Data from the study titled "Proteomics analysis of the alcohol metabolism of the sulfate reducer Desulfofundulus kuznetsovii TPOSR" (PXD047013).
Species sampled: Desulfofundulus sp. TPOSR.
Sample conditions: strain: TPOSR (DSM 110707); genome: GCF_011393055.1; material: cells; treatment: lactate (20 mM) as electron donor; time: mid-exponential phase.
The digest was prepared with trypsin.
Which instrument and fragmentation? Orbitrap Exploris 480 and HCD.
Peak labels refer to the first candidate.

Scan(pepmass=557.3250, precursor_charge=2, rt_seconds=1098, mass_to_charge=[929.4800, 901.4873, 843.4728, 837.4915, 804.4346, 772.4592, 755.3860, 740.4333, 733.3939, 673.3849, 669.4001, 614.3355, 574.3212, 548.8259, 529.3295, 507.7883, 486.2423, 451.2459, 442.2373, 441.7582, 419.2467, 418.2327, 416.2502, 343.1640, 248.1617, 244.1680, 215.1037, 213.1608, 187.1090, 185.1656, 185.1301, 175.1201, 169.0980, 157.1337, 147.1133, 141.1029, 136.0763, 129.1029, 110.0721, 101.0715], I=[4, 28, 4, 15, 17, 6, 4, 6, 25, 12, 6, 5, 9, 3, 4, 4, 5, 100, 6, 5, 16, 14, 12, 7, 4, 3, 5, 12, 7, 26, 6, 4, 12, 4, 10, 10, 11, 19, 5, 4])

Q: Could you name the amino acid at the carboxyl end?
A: Lysine (K)

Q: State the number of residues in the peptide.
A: 11 amino acid residues.

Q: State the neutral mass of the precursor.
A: With 1.00728 as the proton mass, (m/z − 1.00728) × 2 = 1112.635 Da.

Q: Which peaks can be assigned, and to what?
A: 129.10 is y1-H2O, 141.10 is int PA-CO, 147.11 is y1, 169.10 is int PA, 185.17 is a2, 213.16 is b2, 248.16 is y2, 416.25 is y4, 419.25 is y9-CH4SO²⁺, 442.24 is y9-H2O²⁺, 451.25 is y9²⁺, 486.24 is int PAGM(+15.99)L, 507.79 is y10²⁺, 669.40 is y7-CH4SO, 733.39 is y7, 740.43 is y8-CH4SO, 804.43 is y8, 837.49 is y9-CH4SO, 901.49 is y9

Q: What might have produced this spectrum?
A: VLPAGM(+15.99)LPATK
Certainty: near certain
Lower-ranked matches: none
Likely interfering peptide: DVQVVGVPSSK, 2+, precursor 557.81. Ions: 215.10 is b2, 343.16 is b3, 418.23 is y4, 574.32 is y6, 772.46 is y8